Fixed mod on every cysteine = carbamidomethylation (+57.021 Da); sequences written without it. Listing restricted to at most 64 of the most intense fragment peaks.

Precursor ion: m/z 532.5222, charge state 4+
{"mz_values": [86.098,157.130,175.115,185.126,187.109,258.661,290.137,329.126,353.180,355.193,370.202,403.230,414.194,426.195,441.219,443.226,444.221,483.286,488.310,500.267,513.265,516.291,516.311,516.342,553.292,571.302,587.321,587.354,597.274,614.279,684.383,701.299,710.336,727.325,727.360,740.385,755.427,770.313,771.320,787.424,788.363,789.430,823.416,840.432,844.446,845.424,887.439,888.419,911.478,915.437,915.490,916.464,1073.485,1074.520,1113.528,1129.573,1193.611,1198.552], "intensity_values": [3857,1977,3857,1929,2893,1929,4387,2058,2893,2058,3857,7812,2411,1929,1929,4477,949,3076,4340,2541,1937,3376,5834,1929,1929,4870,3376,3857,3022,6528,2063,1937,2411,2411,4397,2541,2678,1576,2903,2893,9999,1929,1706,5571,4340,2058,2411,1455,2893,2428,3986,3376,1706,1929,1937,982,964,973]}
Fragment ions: y1 +R at 175.12, y3 +LD at 403.23, y4 +L at 516.31, y4++ at 258.66, y5 +A at 587.35, y7 +AE at 787.42, y8 +G at 844.45, y9 +A at 915.49, y11 +DV at 1129.57, y18++ at 915.44, b2 +AL at 185.13, b5 +INA at 483.29, b7 +DE at 727.36, b8 +L at 840.43, b9 +A at 911.48, b11 +SD at 1113.53, b7-NH3 at 710.34, b8-NH3 at 823.42, a2 at 157.13, internal INAD at 414.19, immonium L/I at 86.10
Proposed peptide: ALINADELASDVAGAEALLDR [firm]
Mods: none
Elemental formula: C90H151N25O34
Theoretical neutral mass: 2126.0855 Da
Cleavages seen: 15 of 20
Source protein: Spectrin alpha chain, non-erythrocytic 1 (SPTAN1, Q13813)
Protein positions: 382-402
Species: Homo sapiens

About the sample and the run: Sample from Homo sapiens. The proteins were cleaved with trypsin. Acquisition instrument: TripleTOF 5600.